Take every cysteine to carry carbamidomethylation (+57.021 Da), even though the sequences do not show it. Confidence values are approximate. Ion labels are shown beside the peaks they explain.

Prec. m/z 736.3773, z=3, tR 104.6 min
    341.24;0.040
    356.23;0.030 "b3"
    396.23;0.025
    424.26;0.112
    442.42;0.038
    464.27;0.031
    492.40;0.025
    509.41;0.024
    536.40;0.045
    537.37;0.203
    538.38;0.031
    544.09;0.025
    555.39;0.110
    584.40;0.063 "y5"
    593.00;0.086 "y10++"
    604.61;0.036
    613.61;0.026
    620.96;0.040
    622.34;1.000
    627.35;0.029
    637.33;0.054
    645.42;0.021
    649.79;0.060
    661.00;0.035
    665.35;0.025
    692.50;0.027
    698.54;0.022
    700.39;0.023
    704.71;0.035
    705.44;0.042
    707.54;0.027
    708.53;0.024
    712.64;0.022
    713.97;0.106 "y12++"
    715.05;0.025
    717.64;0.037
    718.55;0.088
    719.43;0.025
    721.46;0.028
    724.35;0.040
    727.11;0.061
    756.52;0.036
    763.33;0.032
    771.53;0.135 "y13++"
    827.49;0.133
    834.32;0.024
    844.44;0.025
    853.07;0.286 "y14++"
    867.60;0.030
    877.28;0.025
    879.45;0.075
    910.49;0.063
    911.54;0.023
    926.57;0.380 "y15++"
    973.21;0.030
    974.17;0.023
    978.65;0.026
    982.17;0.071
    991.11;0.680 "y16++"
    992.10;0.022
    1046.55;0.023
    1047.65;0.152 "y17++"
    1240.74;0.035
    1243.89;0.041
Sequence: LLEFYDQNPDFIQPPSRK [high, 99%]
Modifications: none | Matched intensity: 37% | Protein: Methionine--tRNA ligase (metG, P67578) | Location: 181-198 | Organism: Staphylococcus aureus | Observed mass: 2206.110 Da | Stretches of unproven order: Q7-N8, P9-Q13, P14-K18

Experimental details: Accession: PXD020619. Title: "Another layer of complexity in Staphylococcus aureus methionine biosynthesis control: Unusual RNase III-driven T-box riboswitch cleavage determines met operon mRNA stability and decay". The sample under study is from Staphylococcus aureus subsp. aureus str. Newman. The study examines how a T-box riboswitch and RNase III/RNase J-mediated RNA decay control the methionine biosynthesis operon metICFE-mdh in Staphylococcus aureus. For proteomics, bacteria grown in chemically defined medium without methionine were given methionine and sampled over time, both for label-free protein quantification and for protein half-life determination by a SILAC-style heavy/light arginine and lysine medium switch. Proteolytic enzyme: trypsin. Fragmentation used: CID. Low-resolution MS/MS; allow 0.5 m/z on fragment masses.